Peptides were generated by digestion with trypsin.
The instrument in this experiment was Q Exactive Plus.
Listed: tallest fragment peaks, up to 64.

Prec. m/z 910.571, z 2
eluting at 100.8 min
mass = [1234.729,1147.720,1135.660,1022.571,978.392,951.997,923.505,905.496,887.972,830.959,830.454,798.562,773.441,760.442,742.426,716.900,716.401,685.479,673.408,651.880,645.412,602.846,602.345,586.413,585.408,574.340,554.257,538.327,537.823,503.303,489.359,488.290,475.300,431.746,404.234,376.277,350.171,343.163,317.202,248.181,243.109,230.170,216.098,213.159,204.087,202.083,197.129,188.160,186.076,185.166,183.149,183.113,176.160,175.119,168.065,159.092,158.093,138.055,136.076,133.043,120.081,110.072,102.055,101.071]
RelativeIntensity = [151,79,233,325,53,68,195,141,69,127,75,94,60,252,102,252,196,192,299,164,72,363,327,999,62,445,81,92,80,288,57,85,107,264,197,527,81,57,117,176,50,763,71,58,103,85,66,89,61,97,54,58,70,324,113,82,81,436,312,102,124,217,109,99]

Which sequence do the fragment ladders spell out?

The precursor ion (m/z 910.571, charge 2+) has a neutral mass of 1819.127 Da.

y series, C-terminal residue first, counted from water plus a proton (19.018):
y1 376.277: +357.259 = K(+229.16)
y2 489.359: +113.082 = L/I
y3 586.413: +97.054 = P
y4 685.479: +99.066 = V
y5 798.562: +113.083 = L/I
y(n) 1147.720: +349.158 = perhaps W + Y (order unknown)
Difference between MH+ and the last y ion: 672.41 = an unassigned stretch

b-ion ladder, read starting at the N-terminus, from a single proton (1.007):
b1 317.202: +316.195 = S with the terminal +229.16
b2 404.234: +87.032 = S
b3 503.303: +99.069 = V
b4 574.340: +71.037 = A
b5 673.408: +99.068 = V
b6 760.442: +87.034 = S
b7 923.505: +163.063 = Y
b8 1022.571: +99.066 = V
b9 1135.660: +113.089 = L/I
b10 1234.729: +99.069 = V
What is left from the last b ion to MH+ less water: 567.40 = an unassigned stretch

The matched sequence, [TMT6plex]-SSVAVSYVIVPLK[TMT6plex], has a theoretical mass of 1819.122 Da. The steps do not tell L from I, so the letters chosen there are not shown by the ladders.

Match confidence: 0.99
Ions assigned: 376.277 -> y1 | 489.359 -> y2 | 586.413 -> y3 | 685.479 -> y4 | 798.562 -> y5 | 1147.720 -> y8 | 317.202 -> b1 | 404.234 -> b2 | 503.303 -> b3 | 574.340 -> b4 | 673.408 -> b5 | 760.442 -> b6 | 923.505 -> b7 | 1022.571 -> b8 | 1135.660 -> b9 | 1234.729 -> b10 | 742.426 -> b6-H2O | 905.496 -> b7-H2O | 645.412 -> a5 | 185.166 -> internal-VI-CO | 197.129 -> internal-VP | 213.159 -> internal-VI | 350.171 -> internal-VSY | 136.076 -> imm Y | 230.170 -> whole tag